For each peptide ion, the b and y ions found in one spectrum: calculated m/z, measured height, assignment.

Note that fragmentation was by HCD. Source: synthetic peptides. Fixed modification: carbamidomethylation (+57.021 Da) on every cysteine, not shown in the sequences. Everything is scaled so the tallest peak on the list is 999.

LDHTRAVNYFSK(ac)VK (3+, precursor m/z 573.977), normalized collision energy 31
927.493  338 y7
907.474  426 b8
813.451  397 y6
803.920  984 y13²⁺
746.407  999 y12²⁺
737.875  147 b12²⁺
694.363  118 b6
677.878  808 y11²⁺
650.387  823 y5
623.326  103 b5
609.307  308 b10²⁺
535.773  514 b9²⁺
503.319  720 y4
454.241  705 b8²⁺
416.287  132 y3
397.219  308 b7²⁺
366.177  162 b3
347.685  397 b6²⁺
325.697  73 y5²⁺
312.167  103 b5²⁺
246.181  308 y2
229.118  118 b2
147.113  690 y1

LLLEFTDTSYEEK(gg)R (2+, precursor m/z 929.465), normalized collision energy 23
1683.811  40 b13
1631.755  70 y12
1518.671  230 y11
1441.673  40 b12
1389.628  539 y10
1312.631  40 b11
1242.560  659 y9
1183.588  20 b10
1141.512  470 y8
1026.485  360 y7
1020.525  50 b9
933.493  120 b8
925.437  380 y6
872.923  250 y13²⁺
838.405  240 y5
832.445  140 b7
816.381  999 y12²⁺
759.839  290 y11²⁺
717.418  110 b6
695.318  140 y10²⁺
675.342  180 y4
621.784  20 y9²⁺
616.370  170 b5
546.299  140 y3
469.302  280 b4
417.257  100 y2
340.259  170 b3
227.175  300 b2
175.119  120 y1

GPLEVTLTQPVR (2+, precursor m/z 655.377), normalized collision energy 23
1155.673  100 y10
1135.636  30 b11
1042.589  300 y9
939.515  110 b9
913.547  559 y8
814.478  999 y7
811.456  80 b8
713.430  340 y6
710.408  180 b7
626.867  50 y11²⁺
600.346  569 y5
597.324  140 b6
578.340  20 y10²⁺
499.299  270 y4
496.277  380 b5
397.208  380 b4
371.240  400 y3
268.166  220 b3
175.119  80 y1
155.081  170 b2